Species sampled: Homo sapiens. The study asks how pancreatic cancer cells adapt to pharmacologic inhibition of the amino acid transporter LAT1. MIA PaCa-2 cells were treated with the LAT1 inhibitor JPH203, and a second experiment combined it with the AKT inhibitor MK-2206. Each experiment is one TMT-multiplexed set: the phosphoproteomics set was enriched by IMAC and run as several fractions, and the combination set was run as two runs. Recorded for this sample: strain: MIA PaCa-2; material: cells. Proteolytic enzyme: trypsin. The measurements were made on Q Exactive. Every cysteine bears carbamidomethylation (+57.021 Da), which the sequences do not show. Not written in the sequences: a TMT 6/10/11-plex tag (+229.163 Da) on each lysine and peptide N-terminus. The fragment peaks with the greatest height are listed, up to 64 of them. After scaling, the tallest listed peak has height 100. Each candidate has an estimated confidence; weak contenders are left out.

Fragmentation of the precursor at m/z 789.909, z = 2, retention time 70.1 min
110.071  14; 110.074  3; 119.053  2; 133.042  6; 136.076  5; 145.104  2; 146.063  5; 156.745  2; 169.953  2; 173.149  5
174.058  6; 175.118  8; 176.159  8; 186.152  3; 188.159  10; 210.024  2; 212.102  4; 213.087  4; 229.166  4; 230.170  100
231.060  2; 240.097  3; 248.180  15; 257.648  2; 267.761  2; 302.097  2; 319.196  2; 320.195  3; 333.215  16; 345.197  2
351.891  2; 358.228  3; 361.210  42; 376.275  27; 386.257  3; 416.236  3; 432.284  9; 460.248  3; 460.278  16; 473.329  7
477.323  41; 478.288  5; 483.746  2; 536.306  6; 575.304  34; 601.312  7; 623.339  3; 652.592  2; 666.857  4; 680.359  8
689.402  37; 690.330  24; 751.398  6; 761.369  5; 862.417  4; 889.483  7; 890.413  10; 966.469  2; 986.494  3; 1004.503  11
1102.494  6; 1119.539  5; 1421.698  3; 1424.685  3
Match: MVN[Deamidated]DAEPDTK
Estimated confidence: very high
Runners-up: none
Modifications: deamidation on N3; Molecular formula: C61[13C]8H113N13[15N]2O24S; Calculated monoisotopic mass: 1577.8013 Da; Matched intensity: 68%; Bond coverage: 8 of 9; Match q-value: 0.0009; Source protein: ATP-dependent RNA helicase DDX18 (DDX18, Q9NVP1); Protein positions: 117-126; Measured neutral mass: 1577.803 Da; Stretches of unproven order: P7-D8
Ions assigned: intact tag at 230.17, b(1) at 361.21, y(2) at 477.32, y(4) at 689.40, b(3) at 575.30, y(1) at 376.28, b(4) at 690.33, b(2) at 460.28, a(1) at 333.22, y(7) at 1004.50, b(6) at 890.41, a(2) at 432.28, y(6) at 889.48, b(8) at 1102.49, y(8) at 1119.54, b(5) at 761.37, a(6) at 862.42, internal PD at 213.09, y(7)-H2O at 986.49, internal N[Deamidated]DA at 302.10, internal N[Deamidated]D at 231.06